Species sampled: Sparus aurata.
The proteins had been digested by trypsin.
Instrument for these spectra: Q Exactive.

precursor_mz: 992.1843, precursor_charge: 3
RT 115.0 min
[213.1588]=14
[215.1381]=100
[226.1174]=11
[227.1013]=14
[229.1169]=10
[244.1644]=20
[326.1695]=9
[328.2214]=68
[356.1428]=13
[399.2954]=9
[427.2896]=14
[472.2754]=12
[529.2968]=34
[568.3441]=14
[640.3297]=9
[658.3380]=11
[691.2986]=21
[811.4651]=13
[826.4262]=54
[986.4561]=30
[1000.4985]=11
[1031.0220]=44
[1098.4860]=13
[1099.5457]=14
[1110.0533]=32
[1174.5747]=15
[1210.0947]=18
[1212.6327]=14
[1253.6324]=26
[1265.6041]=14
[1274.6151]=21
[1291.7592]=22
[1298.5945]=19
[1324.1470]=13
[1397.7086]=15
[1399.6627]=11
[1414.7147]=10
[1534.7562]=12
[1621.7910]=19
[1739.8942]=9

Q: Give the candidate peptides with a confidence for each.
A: TLLVEAEGTPQTISHNALLC[Carbamidomethyl]PAEGPVEK (90%)

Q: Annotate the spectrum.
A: 213.16 internal LV; 215.14 b_2; 226.12 internal PQ; 229.12 internal VE; 326.17 internal PVE; 328.22 b_3; 399.30 a_4; 427.29 b_4; 472.28 y_4; 529.30 y_5; 640.33 y_6-H2O; 658.34 y_6; 826.43 y_8; 986.46 y_9; 1031.02 y_19++; 1099.55 y_10; 1110.05 y_21++; 1174.57 y_22++; 1210.09 y_23++; 1212.63 y_11; 1265.60 y_24-H2O++; 1274.62 y_24++; 1324.15 y_25++; 1397.71 y_13; 1414.71 b_27++; 1534.76 y_14; 1621.79 y_15

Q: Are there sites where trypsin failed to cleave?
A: It has none.